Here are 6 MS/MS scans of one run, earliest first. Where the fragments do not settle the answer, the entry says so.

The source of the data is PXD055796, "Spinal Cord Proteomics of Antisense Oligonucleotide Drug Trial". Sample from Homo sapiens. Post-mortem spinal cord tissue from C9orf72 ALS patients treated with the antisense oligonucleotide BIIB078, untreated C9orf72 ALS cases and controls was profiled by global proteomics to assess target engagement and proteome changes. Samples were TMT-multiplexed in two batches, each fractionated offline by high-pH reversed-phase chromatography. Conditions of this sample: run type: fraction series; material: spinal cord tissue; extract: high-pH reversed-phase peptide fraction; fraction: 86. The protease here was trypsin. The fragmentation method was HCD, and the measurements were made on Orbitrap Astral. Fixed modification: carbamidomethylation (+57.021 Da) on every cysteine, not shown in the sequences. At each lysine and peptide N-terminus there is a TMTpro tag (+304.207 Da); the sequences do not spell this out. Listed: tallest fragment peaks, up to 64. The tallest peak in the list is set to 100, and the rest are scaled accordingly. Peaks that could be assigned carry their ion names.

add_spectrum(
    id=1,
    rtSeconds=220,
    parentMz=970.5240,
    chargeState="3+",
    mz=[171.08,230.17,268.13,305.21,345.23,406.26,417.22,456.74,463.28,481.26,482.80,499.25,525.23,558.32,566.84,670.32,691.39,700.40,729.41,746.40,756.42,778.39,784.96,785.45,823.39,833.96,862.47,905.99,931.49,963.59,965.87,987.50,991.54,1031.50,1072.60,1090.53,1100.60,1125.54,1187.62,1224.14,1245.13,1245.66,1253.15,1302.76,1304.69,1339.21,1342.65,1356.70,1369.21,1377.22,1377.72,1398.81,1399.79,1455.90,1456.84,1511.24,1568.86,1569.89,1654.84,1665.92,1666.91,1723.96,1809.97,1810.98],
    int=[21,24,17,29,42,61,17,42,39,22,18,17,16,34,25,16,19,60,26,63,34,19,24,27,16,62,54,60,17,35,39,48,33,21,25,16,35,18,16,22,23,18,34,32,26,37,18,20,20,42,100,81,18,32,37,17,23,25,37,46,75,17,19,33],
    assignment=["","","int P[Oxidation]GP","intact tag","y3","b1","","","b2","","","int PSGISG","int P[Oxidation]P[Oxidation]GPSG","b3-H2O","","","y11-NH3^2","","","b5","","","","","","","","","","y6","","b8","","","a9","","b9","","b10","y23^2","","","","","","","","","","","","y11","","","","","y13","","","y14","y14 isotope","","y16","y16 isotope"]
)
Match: TGP[Oxidation]P[Oxidation]GPSGISGPP[Oxidation]GPP[Oxidation]GPAGKEGLR
Confidence: 30%

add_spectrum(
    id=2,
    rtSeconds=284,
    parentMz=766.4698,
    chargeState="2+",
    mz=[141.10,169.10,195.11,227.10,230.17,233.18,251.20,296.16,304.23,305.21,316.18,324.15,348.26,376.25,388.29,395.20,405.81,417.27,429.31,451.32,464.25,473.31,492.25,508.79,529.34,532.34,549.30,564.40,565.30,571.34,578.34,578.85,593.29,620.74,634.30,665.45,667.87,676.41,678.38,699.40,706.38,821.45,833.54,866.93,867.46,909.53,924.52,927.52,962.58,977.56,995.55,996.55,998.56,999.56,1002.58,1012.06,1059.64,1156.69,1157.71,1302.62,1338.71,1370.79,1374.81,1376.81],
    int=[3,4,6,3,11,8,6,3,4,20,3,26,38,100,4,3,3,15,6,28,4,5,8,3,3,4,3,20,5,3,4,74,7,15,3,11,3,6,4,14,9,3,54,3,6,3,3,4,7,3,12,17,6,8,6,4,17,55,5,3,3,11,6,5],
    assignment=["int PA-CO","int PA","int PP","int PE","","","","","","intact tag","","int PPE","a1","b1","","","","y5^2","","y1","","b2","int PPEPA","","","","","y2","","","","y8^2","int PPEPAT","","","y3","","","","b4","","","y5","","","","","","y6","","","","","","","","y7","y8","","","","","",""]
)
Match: APPEPATLK
Confidence: 99%
Error: -1.1 ppm

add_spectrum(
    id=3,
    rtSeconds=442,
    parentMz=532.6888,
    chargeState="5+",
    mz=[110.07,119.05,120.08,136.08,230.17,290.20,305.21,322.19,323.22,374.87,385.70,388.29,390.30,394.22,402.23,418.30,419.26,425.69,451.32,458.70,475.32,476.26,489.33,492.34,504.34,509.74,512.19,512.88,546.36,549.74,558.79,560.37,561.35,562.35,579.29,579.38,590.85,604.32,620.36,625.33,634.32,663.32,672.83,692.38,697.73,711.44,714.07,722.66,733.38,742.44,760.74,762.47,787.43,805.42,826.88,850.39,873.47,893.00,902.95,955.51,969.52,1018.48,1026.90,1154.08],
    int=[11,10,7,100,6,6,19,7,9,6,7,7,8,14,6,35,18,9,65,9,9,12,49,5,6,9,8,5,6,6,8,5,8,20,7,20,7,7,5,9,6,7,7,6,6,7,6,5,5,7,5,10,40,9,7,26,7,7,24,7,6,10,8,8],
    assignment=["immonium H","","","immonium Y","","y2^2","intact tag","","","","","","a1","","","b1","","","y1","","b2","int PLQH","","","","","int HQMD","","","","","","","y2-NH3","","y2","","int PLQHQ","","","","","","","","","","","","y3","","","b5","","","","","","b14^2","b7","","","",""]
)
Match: LGQS[Dehydrated]DPAPLQHQMDIYQK
Confidence: 20%
Other possibilities: LGQSD[Dehydrated]PAPLQHQMDIYQK (prob. 20%)
Localization is not certain.

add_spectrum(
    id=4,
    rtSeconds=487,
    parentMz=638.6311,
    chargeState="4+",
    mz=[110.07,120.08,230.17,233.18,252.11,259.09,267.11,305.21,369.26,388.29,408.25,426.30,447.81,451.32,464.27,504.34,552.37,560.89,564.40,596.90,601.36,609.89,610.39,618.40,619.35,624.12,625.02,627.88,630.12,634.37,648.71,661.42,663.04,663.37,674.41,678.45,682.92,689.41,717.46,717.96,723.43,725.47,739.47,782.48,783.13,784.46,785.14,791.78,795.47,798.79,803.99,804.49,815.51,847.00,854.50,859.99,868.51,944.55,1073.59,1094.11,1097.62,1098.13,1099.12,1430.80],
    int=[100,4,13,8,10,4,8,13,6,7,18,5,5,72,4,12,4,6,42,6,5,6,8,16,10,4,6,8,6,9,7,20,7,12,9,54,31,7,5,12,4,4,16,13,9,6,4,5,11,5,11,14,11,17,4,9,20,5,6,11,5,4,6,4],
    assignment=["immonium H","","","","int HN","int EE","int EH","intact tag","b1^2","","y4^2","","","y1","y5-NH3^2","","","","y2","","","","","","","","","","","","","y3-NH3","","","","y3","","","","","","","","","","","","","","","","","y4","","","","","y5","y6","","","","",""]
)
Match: KRILDEIEEHNIK with an M+2 precursor
Confidence: 90%

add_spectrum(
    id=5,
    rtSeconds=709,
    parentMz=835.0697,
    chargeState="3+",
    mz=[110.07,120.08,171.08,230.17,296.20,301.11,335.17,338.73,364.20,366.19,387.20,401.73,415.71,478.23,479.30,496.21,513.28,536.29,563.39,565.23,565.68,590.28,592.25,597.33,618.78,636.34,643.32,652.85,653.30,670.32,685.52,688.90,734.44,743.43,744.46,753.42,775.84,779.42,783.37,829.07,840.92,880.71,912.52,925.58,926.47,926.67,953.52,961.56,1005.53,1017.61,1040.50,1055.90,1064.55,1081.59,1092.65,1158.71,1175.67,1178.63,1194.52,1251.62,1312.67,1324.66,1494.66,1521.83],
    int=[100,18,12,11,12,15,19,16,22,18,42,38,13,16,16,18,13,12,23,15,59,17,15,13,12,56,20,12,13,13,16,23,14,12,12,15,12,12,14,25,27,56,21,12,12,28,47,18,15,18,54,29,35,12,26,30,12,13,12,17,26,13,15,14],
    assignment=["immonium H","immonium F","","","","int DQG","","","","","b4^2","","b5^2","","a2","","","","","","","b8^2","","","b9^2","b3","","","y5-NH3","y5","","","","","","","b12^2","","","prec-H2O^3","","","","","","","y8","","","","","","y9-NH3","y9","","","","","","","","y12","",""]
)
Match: AMEHGSFDGADQGLLNSFFR
Confidence: 90%
Error: -2.0 ppm

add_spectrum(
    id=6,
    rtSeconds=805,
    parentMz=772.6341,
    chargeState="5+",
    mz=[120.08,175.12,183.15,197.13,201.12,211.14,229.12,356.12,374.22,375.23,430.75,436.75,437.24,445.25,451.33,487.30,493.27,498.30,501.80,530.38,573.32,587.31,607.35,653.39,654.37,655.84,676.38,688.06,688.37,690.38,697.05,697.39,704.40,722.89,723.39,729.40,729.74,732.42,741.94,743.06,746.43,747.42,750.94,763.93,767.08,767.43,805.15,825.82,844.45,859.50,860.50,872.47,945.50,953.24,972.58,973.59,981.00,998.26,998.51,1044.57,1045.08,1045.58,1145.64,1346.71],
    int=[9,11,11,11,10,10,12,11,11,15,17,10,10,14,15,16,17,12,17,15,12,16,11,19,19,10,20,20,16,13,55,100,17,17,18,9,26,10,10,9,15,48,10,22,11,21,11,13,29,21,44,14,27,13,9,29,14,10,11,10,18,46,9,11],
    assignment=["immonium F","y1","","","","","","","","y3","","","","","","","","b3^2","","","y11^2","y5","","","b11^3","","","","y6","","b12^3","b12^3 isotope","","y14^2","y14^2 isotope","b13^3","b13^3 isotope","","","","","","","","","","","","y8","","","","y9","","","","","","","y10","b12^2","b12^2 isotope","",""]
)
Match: KEEPPRPEFLEQPLLGELTVTGVTPDSLR with an M+3 precursor
Confidence: 90%